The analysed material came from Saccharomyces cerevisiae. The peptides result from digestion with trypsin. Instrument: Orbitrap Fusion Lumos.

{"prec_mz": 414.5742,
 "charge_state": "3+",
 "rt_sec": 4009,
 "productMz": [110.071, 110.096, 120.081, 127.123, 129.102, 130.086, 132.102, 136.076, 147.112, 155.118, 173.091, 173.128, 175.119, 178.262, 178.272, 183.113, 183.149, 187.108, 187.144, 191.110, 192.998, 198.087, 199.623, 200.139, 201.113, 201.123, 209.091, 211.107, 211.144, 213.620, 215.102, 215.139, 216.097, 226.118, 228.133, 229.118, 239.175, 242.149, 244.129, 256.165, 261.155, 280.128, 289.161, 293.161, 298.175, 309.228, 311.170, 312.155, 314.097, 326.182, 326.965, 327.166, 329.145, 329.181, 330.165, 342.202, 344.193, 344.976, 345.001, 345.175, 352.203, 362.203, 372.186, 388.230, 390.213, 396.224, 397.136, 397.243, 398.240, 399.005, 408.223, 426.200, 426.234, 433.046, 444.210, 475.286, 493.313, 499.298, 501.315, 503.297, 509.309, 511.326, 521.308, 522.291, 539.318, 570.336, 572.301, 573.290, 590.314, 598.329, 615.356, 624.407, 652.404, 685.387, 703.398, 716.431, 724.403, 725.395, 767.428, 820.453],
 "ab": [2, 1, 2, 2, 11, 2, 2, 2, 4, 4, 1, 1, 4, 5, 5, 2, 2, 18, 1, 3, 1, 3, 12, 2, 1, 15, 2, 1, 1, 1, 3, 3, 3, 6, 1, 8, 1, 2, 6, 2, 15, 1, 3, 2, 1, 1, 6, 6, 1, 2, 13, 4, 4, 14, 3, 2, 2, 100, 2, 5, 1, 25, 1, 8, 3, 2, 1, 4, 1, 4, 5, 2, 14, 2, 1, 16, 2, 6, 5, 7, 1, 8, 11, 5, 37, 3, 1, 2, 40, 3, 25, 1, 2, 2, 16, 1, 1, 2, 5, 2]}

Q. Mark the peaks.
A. y(1) +K 147.11 | y(2) +N 261.16 | y(3) +T 362.20 | y(4) +I 475.29 | y(5) +D 590.31 | y(6) +L 703.40 | y(6)++ 352.20 | b(1) +[+26.0157]-K 155.12 | b(2) +S 242.15 | b(3) +S 329.18 | b(4) +P 426.23 | b(4)++ 213.62 | b(5) +L 539.32 | b(6) +L 652.40 | b(7) +D 767.43 | y(1)-H2O 129.10 | y(1)-NH3 130.09 | y(2)-NH3 244.13 | y(3)-H2O 344.19 | y(3)-NH3 345.18 | y(3)-NH3++ 173.09 | y(5)-H2O 572.30 | y(5)-NH3 573.29 | y(6)-H2O 685.39 | b(3)-H2O 311.17 | b(3)-NH3 312.16 | b(4)-H2O 408.22 | b(5)-H2O 521.31 | b(5)-NH3 522.29 | a(1) 127.12 | a(4) 398.24 | a(5) 511.33 | a(6) 624.41 | internal PL-CO 183.15 | internal IT-CO 187.14 | internal TN-H2O 198.09 | internal LD-CO 201.12 | internal PL 211.14 | internal IT 215.14 | internal TN 216.10 | internal LD 229.12 | internal SPL 298.18 | internal DIT 330.17 | internal LLD 342.20 | internal DITN 444.21

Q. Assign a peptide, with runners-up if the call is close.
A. [+26.0157]-KSSPLLDITNK
Assignment confidence: very likely, 90%

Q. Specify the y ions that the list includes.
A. y1, y2, y3, y4, y5 and y6.

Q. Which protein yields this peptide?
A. Shugoshin (SGO1, Q08490), residues 485 to 495.

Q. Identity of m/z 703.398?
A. m/z 703.398, ion y(6), the last 6 residues (LDITNK), charge 1+.

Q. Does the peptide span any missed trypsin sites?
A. Yes: after K1 (1 in all).